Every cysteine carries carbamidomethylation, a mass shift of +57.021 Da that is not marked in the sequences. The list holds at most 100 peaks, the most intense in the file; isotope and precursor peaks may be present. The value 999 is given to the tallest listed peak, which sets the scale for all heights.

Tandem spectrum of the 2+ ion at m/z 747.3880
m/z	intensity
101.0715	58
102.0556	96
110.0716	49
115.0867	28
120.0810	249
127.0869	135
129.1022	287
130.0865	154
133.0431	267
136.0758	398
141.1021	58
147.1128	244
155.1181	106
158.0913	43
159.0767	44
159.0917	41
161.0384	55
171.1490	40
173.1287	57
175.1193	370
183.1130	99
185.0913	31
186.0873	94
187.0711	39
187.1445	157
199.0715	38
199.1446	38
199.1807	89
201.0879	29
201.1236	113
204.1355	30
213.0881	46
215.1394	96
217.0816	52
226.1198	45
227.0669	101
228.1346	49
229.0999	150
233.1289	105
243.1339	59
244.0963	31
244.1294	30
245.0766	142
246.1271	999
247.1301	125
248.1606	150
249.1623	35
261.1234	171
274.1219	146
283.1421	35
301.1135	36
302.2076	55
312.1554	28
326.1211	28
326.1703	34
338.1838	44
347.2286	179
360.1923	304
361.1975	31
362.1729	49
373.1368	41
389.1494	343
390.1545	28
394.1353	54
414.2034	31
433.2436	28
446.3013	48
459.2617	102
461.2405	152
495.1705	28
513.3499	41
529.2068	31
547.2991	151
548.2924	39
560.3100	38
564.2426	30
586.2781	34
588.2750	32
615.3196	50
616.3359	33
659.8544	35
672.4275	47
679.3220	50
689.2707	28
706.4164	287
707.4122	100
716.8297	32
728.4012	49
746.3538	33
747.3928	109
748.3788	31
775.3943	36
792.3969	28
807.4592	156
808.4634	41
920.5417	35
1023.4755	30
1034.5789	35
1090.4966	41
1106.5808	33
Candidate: CLDANITPYVVTK
Certainty: firm
Molecular formula: C66H108N16O21S
Mass error: +1.3 ppm
Source protein: Isocitrate dehydrogenase [NAD(+)] 1, mitochondrial (IDH1, B7G620)
Location: 254-266
Protein's organism: Phaeodactylum tricornutum
Interpreted peaks: 129.10 y1-H2O, 130.09 y1-NH3, 133.04 a1, 136.08 immonium Y, 147.11 y1, 246.13 a2, 247.13 a2 iso1, 248.16 y2, 249.16 y2 iso1, 274.12 b2, 301.11 int(DAN), 347.23 y3, 360.19 int(PYV), 361.20 int(PYV) iso1, 362.17 int(TPY), 389.15 b3, 390.15 b3 iso1, 446.30 y4, 459.26 int(PYVV), 461.24 int(TPYV), 560.31 int(PYVVT), 706.42 y6, 807.46 y7, 808.46 y7 iso1, 920.54 y8, 1034.58 y9

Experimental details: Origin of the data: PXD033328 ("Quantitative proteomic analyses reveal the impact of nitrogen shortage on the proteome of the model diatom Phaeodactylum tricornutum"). Species of origin: Phaeodactylum tricornutum. Recorded for this sample: strain: Pt1 CCMP2561; material: cells; time: 7 days. The protein sample was treated with trypsin for digestion. Fragmentation by HCD; spectra measured on Q Exactive HF.